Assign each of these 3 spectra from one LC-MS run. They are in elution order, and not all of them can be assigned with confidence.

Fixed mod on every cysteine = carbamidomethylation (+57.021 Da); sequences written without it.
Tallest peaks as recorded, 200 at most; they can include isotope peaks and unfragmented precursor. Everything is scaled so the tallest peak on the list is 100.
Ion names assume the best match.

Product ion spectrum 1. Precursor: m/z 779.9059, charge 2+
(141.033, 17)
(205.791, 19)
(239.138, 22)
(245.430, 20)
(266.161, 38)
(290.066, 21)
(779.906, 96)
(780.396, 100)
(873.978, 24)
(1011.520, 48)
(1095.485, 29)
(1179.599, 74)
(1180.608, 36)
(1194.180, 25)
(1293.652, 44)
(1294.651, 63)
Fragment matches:
b2+: 266.16
parent++: 779.91
y10+: 1011.52
y12+: 1179.60
y12+ isotope: 1180.61
y13+: 1293.65
y13+ isotope: 1294.65
Sequence: HKNPAPPEGKPSSGR
Confidence: 0.60

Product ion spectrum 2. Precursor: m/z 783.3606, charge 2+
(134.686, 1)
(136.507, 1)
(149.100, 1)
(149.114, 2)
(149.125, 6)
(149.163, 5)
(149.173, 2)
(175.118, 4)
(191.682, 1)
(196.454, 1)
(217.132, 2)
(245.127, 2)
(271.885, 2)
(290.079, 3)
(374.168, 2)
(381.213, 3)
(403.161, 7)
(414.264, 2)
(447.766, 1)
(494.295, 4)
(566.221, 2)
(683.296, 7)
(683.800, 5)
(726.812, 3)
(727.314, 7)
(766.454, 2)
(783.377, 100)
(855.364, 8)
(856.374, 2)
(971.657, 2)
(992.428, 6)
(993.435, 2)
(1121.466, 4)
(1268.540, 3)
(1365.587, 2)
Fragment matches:
y1+: 175.12
internal PF-CO: 217.13
internal PF: 245.13
internal PFE: 374.17
y10++: 683.30
y10++ isotope: 683.80
y11++: 726.81
y5+: 727.31
y6+: 855.36
y6+ isotope: 856.37
y7+: 992.43
y7+ isotope: 993.44
y8+: 1121.47
y9+: 1268.54
y10+: 1365.59
Sequence: ISPFEHQTYCQR
Confidence: 0.99
PTMs: only the fixed ones
Explained intensity: 29%

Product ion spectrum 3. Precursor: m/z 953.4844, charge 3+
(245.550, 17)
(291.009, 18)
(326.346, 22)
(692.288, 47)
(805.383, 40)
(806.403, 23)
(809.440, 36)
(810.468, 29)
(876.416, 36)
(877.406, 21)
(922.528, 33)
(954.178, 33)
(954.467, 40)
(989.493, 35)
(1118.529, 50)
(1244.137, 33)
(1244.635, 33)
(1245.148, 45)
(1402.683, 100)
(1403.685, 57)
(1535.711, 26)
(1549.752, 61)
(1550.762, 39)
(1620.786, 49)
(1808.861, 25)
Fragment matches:
y5+: 692.29
y6+: 805.38
b8+: 809.44
y7+: 876.42
b9+: 922.53
y8+: 989.49
y9+: 1118.53
y24++: 1244.14
y24++ isotope: 1244.64
y24++ 2nd isotope: 1245.15
y13+: 1402.68
y13+ isotope: 1403.69
y14+: 1549.75
y14+ isotope: 1550.76
y15+: 1620.79
y17+: 1808.86
Sequence: NEKPVVAAIQGMAFGGGLELALGCHYR
Confidence: 0.90
PTMs: only the fixed ones
Explained intensity: 76%

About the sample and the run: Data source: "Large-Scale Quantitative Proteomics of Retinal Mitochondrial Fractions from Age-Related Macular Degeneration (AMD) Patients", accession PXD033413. Taxonomy: Homo sapiens. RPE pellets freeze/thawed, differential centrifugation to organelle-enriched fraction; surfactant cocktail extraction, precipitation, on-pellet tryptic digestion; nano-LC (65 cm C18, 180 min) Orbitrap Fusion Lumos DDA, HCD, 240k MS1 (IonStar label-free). The sample: material: retinal pigment epithelium, organelle-enriched fraction; clinical group: no AMD (Minnesota Grading System stage 1). The digestion used trypsin. Measured on Orbitrap Fusion Lumos.